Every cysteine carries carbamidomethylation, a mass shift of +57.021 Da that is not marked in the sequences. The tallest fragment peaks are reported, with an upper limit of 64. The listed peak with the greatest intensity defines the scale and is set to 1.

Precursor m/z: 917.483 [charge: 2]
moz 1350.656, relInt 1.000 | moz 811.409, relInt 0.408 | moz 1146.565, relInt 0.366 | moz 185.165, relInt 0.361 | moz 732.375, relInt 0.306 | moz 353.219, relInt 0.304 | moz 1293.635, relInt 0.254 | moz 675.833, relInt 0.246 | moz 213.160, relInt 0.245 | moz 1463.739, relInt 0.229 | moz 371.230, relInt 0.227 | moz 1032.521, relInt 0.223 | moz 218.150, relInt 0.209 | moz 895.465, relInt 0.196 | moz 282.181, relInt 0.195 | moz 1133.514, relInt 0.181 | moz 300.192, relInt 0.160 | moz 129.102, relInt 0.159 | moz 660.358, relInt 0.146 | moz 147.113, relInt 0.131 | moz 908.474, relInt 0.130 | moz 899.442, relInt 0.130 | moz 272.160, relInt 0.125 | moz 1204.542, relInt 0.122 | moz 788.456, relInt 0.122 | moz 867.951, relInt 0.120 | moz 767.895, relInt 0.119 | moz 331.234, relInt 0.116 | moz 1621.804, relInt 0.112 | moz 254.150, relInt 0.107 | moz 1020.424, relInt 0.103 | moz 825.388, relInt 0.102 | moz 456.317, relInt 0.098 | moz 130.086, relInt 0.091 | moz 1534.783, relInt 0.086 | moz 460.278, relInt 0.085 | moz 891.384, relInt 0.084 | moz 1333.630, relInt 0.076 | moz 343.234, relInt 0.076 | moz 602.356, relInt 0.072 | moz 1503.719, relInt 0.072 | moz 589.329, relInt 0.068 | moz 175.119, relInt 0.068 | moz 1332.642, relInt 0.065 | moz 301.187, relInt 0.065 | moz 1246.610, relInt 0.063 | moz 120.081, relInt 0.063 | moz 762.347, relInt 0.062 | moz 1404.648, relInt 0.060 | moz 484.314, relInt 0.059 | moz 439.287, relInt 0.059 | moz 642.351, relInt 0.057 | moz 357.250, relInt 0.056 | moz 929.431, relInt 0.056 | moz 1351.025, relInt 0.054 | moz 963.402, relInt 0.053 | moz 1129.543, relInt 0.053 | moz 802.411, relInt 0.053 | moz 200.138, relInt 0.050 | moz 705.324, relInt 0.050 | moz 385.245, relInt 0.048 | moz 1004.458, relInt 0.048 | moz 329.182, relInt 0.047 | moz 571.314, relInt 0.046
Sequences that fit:
- VLSALGFNDEKAEEIAK (confidence 99%)
Elemental formula: C81H132N20O28; Theoretical neutral mass: 1832.9520 Da; Explained intensity: 80%; Bonds covered: 14 of 16; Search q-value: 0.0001; Source protein: Clp R domain-containing protein (KIW84_013161, A0A9D5BJM7); Residues: 218-234; Species: Pisum sativum; Measured neutral mass: 1832.951 Da
Peak labels:
moz 1350.656, relInt 1.000, id y12 | moz 811.409, relInt 0.408, id y15++ | moz 1146.565, relInt 0.366, id y10 | moz 185.165, relInt 0.361, id a2 | moz 732.375, relInt 0.306, id y13++ | moz 353.219, relInt 0.304, id b4-H2O | moz 1293.635, relInt 0.254, id y11 | moz 675.833, relInt 0.246, id y12++ | moz 213.160, relInt 0.245, id b2 | moz 1463.739, relInt 0.229, id y13 | moz 371.230, relInt 0.227, id b4 | moz 1032.521, relInt 0.223, id y9 | moz 218.150, relInt 0.209, id y2 | moz 895.465, relInt 0.196, id ? | moz 282.181, relInt 0.195, id b3-H2O | moz 1133.514, relInt 0.181, id ? | moz 300.192, relInt 0.160, id b3 | moz 129.102, relInt 0.159, id y1-H2O | moz 660.358, relInt 0.146, id y6 | moz 147.113, relInt 0.131, id y1 | moz 908.474, relInt 0.130, id precursor-H2O++ | moz 899.442, relInt 0.130, id ? | moz 272.160, relInt 0.125, id int LSA | moz 1204.542, relInt 0.122, id ? | moz 788.456, relInt 0.122, id y7 | moz 867.951, relInt 0.120, id y16++ | moz 767.895, relInt 0.119, id y14++ | moz 331.234, relInt 0.116, id y3 | moz 1621.804, relInt 0.112, id y15 | moz 254.150, relInt 0.107, id int LSA-H2O | moz 1020.424, relInt 0.103, id ? | moz 825.388, relInt 0.102, id ? | moz 456.317, relInt 0.098, id a5 | moz 130.086, relInt 0.091, id y1-NH3 | moz 1534.783, relInt 0.086, id y14 | moz 460.278, relInt 0.085, id y4 | moz 891.384, relInt 0.084, id ? | moz 1333.630, relInt 0.076, id y12-NH3 | moz 343.234, relInt 0.076, id a4 | moz 602.356, relInt 0.072, id ? | moz 1503.719, relInt 0.072, id ? | moz 589.329, relInt 0.068, id ? | moz 175.119, relInt 0.068, id ? | moz 1332.642, relInt 0.065, id y12-H2O | moz 301.187, relInt 0.065, id ? | moz 1246.610, relInt 0.063, id ? | moz 120.081, relInt 0.063, id F immonium | moz 762.347, relInt 0.062, id ? | moz 1404.648, relInt 0.060, id ? | moz 484.314, relInt 0.059, id b5 | moz 439.287, relInt 0.059, id ? | moz 642.351, relInt 0.057, id y6-H2O | moz 357.250, relInt 0.056, id ? | moz 929.431, relInt 0.056, id ? | moz 1351.025, relInt 0.054, id ? | moz 963.402, relInt 0.053, id ? | moz 1129.543, relInt 0.053, id y10-NH3 | moz 802.411, relInt 0.053, id y15-H2O++ | moz 200.138, relInt 0.050, id y2-H2O | moz 705.324, relInt 0.050, id ? | moz 385.245, relInt 0.048, id int LSAL | moz 1004.458, relInt 0.048, id ? | moz 329.182, relInt 0.047, id int EKA | moz 571.314, relInt 0.046, id y5-H2O

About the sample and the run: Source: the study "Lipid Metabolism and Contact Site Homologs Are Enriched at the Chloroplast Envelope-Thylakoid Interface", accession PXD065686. Sample source (organism): Lathyrus oleraceus. Sample details: material: chloroplast membrane fraction; extract: sucrose gradient membrane fraction, in-gel tryptic digest. Proteolysis: trypsin. Instrument: Orbitrap Eclipse.